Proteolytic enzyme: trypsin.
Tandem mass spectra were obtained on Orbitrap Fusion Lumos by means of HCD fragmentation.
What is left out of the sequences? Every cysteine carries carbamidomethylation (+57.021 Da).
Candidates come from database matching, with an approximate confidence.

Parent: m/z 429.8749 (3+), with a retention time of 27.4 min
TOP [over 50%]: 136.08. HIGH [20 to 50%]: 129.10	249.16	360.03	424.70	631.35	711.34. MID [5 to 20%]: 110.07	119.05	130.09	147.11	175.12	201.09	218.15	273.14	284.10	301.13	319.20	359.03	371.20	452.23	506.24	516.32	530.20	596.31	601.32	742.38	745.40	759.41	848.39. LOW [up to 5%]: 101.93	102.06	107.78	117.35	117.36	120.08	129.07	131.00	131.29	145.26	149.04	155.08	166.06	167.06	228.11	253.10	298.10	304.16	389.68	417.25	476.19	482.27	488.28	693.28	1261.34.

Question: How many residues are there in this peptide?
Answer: It has 10 residues.

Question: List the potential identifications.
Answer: YIYHDNYTAK
Estimated probability: 99%

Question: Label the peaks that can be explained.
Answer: 147.11 [y1] | 218.15 [y2] | 319.20 [y3] | 482.27 [y4] | 596.31 [y5] | 711.34 [y6] | 848.39 [y7] | 424.70 [y7^2+] | 506.24 [y8^2+] | 129.10 [y1-H2O] | 130.09 [y1-NH3] | 249.16 [a2] | 253.10 [internal HD] | 273.14 [internal YH-CO] | 301.13 [internal YH] | 530.20 [internal YHDN] | 110.07 [H immonium] | 136.08 [Y immonium]

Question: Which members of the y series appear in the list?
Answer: y1, y2, y3, y4, y5, y6, y7 and y8.

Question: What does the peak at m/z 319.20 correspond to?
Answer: mz=319.20; ion=y3; description=the last 3 residues (TAK), charge 1+

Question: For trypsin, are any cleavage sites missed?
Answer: Zero missed sites.

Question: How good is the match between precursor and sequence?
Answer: Compared with the calculated m/z (429.8717), the error amounts to +7.5 ppm.